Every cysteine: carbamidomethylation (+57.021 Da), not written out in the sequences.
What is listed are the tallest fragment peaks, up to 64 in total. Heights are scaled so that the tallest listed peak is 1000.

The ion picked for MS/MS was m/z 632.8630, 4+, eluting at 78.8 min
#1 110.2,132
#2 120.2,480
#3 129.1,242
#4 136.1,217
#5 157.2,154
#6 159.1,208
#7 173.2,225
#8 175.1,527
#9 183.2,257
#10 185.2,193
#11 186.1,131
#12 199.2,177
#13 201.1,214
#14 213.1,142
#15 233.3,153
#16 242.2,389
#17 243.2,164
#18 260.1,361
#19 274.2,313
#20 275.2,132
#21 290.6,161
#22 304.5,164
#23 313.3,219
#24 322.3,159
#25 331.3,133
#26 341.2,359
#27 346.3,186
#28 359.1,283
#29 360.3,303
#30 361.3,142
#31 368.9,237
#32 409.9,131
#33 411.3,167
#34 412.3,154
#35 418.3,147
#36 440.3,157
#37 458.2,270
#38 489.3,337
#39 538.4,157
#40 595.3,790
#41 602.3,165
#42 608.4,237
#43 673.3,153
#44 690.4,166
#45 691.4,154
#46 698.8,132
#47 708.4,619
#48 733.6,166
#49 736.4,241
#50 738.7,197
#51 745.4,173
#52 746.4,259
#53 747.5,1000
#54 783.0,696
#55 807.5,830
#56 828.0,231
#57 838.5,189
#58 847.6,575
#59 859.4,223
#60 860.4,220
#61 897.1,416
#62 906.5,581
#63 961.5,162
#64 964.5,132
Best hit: KRPLLQVEAPPREVLEALANER
Estimated confidence: near certain, 99%
Matched intensity: 35%; Cleavages seen: 10 of 21; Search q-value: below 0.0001; Measured neutral mass: 2527.423 Da; Residues whose order the peaks leave open: K1-L5, P10-V14, L15-E16, A19-E21
Peaks accounted for:
| m/z | ion |
|---|---|
| 157.2 | y1-18 |
| 175.1 | y1 |
| 368.9 | b6(2+) |
| 418.3 | y3 or b7(2+) |
| 489.3 | y4 |
| 602.3 | y5 |
| 608.4 | b5 |
| 673.3 | y6 |
| 736.4 | b6 |
| 747.5 | y13(2+) |
| 783.0 | y14(2+) |
| 807.5 | b14(2+) |
| 847.6 | y15(2+) |
| 897.1 | y16(2+) |
| 961.5 | y17(2+) |
| 964.5 | b8 |

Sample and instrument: The analysed material came from Salmonella phage SPN3US. Proteolysis was carried out with trypsin. Instrument: Orbitrap Fusion Lumos. Low-resolution MS/MS; allow 0.5 m/z on fragment masses.